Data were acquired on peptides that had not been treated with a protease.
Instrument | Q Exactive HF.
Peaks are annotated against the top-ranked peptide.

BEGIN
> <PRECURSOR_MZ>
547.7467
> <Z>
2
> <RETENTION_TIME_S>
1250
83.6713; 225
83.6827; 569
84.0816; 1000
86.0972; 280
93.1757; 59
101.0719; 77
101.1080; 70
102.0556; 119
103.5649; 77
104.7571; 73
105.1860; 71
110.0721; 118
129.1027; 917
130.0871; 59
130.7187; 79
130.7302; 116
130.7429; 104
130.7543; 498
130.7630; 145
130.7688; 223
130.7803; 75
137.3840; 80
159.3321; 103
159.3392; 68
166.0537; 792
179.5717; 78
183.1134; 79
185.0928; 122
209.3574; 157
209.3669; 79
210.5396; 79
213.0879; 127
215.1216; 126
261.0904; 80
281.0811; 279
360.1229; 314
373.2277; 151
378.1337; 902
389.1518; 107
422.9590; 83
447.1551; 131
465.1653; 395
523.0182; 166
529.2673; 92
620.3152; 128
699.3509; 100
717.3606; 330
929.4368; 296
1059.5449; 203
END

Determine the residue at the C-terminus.
Methionine [M].

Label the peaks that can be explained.
y1 +M(+15.99) = 166.0537, y2 +D = 281.0811, y3 +P = 378.1337, y4 +S = 465.1653, b3 +KIM = 373.2277, b6 +EQS = 717.3606, b8 +PD = 929.4368, y3-H2O = 360.1229, y4-H2O = 447.1551, b6-H2O = 699.3509, a1 = 101.1080, internal-MEQ = 389.1518, imm. K-NH3 = 84.0816, imm. L/I = 86.0972, imm. Q = 101.0719, imm. E = 102.0556

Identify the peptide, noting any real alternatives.
KIMEQSPDM(+15.99) - 0.99

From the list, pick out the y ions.
y1, y2, y3 and y4.

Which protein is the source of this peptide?
Transcription factor SOX-11 (SOX11, P35716), residues 66 to 74; number of other genes with the same peptide: 1.

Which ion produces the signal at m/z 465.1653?
Assignment for m/z 465.1653: y4, i.e. the last 4 residues (SPDM), charge 1+.

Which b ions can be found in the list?
b3, b6 and b8.